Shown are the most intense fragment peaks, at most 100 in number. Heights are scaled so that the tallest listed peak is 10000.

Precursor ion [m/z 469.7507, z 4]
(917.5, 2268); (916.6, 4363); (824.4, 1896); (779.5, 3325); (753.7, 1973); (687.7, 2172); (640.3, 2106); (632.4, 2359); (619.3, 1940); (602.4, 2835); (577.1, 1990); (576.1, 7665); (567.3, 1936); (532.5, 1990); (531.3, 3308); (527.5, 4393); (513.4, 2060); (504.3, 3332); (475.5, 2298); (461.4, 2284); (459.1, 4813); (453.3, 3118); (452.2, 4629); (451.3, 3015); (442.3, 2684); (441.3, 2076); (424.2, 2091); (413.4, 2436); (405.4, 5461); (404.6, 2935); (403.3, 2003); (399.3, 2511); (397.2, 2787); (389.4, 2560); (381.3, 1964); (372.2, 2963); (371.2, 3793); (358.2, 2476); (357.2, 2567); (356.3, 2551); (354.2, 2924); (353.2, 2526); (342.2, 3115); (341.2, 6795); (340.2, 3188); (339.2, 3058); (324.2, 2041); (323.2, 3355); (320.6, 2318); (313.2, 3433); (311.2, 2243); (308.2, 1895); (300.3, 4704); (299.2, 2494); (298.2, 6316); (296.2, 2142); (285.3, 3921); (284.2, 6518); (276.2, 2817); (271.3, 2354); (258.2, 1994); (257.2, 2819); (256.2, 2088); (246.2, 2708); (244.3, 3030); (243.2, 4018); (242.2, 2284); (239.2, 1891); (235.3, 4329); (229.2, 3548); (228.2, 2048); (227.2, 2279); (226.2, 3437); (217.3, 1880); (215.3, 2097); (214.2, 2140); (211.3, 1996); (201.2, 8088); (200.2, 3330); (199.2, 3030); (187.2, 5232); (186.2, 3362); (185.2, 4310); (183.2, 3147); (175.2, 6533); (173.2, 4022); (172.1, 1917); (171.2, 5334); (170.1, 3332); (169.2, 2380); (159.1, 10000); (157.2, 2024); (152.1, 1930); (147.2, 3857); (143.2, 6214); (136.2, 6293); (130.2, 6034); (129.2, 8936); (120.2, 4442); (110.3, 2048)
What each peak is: y1 at 175.2, y3 at 389.4, y4 at 504.3, y6 at 779.5, y7 at 916.6, y8^2 at 527.5, y9^2 at 576.1, y12^2 at 753.7, b2 at 129.2, b3 at 242.2, b4 at 371.2, b4-H2O at 353.2, a3 at 214.2, y5 or y10^2 at 632.4, imm. H at 110.3, imm. F at 120.2, y7 isotope at 917.5
Top hit: AGLENQLPHHFKDTLR
Match confidence: 0.99
PTMs: none; Calculated monoisotopic mass: 1874.9751 Da; Precursor error: -0.8 ppm; Explained intensity: 19%; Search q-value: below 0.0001; Protein's organism: Escherichia coli; Measured neutral mass: 1874.974 Da; Order not shown by the fragments: A1-G2, N5-L7, F11-K12, T14-L15

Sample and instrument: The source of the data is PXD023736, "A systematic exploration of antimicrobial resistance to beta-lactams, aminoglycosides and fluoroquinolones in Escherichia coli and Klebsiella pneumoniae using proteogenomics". This sample is of Escherichia coli origin. Conditions of this sample: material: cell pellet; medium: Mueller-Hinton II broth; time: overnight culture. Digest: trypsin. Note that the data were acquired on Orbitrap Fusion Lumos with HCD fragmentation. Fragment tolerance: 0.5 m/z.